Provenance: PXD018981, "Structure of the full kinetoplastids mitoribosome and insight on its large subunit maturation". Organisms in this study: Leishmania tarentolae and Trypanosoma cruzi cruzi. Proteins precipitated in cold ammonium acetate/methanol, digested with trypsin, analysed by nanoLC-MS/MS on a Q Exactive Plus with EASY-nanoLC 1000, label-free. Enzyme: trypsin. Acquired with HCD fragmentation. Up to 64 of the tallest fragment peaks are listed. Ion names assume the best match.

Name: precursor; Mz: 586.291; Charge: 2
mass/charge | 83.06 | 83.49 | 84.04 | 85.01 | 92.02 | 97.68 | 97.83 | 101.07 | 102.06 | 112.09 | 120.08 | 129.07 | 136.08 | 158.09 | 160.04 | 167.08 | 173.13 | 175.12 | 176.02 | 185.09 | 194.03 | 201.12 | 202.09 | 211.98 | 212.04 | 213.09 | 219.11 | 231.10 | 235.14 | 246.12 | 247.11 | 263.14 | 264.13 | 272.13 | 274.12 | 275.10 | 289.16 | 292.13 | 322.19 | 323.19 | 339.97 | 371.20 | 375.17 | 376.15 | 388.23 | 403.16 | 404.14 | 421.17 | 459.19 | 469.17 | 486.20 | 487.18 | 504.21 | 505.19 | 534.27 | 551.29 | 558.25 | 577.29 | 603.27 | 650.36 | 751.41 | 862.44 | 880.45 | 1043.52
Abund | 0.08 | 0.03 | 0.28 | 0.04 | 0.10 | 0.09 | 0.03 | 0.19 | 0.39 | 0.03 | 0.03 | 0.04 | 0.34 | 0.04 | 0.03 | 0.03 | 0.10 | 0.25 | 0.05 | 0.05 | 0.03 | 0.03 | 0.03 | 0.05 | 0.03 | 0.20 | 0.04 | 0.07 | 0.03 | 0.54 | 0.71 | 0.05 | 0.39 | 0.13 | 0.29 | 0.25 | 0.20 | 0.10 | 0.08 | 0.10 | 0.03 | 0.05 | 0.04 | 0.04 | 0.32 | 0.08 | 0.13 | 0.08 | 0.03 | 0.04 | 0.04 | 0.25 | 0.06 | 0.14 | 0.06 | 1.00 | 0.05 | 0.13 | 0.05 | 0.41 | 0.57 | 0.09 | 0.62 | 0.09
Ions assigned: {"551.29": "y4", "880.45": "y7", "751.41": "y6", "650.36": "y5", "264.13": "a2", "102.06": "E immonium", "136.08": "Y immonium", "388.23": "y3", "274.12": "b2-H2O", "84.04": "E-H2O immonium", "275.10": "b2-NH3", "175.12": "y1", "289.16": "y2", "213.09": "internal-ET-H2O", "101.07": "a1", "505.19": "b4-NH3", "272.13": "y2-NH3", "404.14": "b3-NH3", "577.29": "precursor-H2O 2+", "173.13": "internal-TV-CO", "292.13": "b2", "862.44": "y7-H2O", "1043.52": "y8", "403.16": "b3-H2O", "421.17": "b3", "231.10": "internal-ET", "534.27": "y4-NH3", "504.21": "b4-H2O", "263.14": "internal-VY", "603.27": "b5-H2O", "371.20": "y3-NH3", "158.09": "y1-NH3", "201.12": "internal-TV", "112.09": "R-NH3 immonium", "235.14": "internal-VY-CO"}
Proposed peptides:
#1 QYETVYVNR (prob. 0.99)
PTMs: none; Explained intensity: 73%; Neutral mass: 1170.567 Da